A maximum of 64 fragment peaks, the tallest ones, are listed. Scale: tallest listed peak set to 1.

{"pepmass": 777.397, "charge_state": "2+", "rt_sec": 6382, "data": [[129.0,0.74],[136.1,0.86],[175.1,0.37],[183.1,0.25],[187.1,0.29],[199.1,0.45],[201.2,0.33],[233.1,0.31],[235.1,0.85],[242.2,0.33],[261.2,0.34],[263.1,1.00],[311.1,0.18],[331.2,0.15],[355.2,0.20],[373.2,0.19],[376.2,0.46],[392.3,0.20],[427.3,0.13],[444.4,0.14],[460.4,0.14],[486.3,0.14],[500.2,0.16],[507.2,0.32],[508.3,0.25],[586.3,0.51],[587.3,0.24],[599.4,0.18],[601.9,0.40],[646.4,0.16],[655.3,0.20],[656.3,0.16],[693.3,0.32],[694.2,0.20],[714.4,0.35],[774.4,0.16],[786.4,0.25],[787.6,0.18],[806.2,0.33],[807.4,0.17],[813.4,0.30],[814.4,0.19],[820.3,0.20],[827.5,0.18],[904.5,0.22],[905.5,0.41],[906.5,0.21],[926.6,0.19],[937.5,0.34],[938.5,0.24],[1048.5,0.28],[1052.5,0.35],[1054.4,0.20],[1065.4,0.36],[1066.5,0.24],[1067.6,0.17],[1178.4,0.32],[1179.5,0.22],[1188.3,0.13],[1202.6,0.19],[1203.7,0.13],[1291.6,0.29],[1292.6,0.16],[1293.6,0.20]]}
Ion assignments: 129.0 y1-18 | 235.1 a2 | 263.1 b2 | 376.2 b3 | 392.3 y3 | 507.2 y4 | 599.4 b5-18 | 646.4 y10^2 | 693.3 y5 | 806.2 y6 | 937.5 y7 | 938.5 y7 13C | 1065.4 y8 | 1066.5 y8 13C | 1178.4 y9 | 1179.5 y9 13C | 1291.6 y10 | 1292.6 y10 13C
Best hit: YVLIQMLWDNMK (secure)
Molecular formula: C72H112N16O18S2
Share of listed intensity explained: 37%
Bond coverage: 8 of 11
Species: Homo sapiens
Order not shown by the fragments: Y1-V2, N10-K12

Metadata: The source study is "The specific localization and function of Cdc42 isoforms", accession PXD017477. Organism of origin: Homo sapiens. Experimental condition: strain: HEK; material: cell lysate; extract: GFP-Trap immunoprecipitation, on-bead trypsin/LysC digest; time: 2 days after transfection. Proteins were proteolysed with trypsin. The fragmentation method was HCD, and the measurements were made on Orbitrap Fusion. Fragments were measured at unit resolution, so match them within 0.5 m/z.